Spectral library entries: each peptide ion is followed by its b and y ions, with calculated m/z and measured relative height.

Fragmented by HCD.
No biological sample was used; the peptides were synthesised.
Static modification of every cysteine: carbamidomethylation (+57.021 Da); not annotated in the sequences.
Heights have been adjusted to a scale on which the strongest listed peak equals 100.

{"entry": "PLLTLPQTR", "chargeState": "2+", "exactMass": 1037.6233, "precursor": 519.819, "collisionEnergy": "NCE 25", "msms": [[175.119, 1, "y1"], [211.144, 89, "b2"], [324.228, 35, "b3"], [404.225, 1, "y3"], [414.751, 4, "y7^2+"], [425.276, 18, "b4"], [471.293, 1, "y8^2+"], [501.278, 85, "y4"], [538.360, 15, "b5"], [614.362, 25, "y5"], [715.410, 75, "y6"], [828.494, 100, "y7"], [941.578, 16, "y8"]]}

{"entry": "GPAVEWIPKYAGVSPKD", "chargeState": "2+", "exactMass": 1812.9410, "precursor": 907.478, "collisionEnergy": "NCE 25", "msms": [[226.119, 15, "b3"], [325.187, 15, "b4"], [359.193, 31, "y3"], [446.225, 23, "y4"], [454.230, 15, "b5"], [640.309, 23, "b6"], [745.388, 8, "y13^2+"], [753.393, 38, "b7"], [794.922, 15, "y14^2+"], [1061.563, 100, "y10"], [1174.647, 23, "y11"], [1360.726, 15, "y12"], [1455.763, 8, "b14"], [1489.769, 15, "y13"]]}

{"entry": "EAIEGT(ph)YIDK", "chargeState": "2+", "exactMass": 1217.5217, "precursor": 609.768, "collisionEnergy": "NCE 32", "msms": [[147.113, 42, "y1"], [201.087, 100, "b2"], [262.140, 81, "y2"], [314.171, 18, "b3"], [375.224, 44, "y3"], [509.728, 12, "y8^2+"], [538.287, 42, "y4"], [776.323, 48, "y6"], [905.365, 50, "y7"], [1018.449, 24, "y8"], [1089.486, 4, "y9"]]}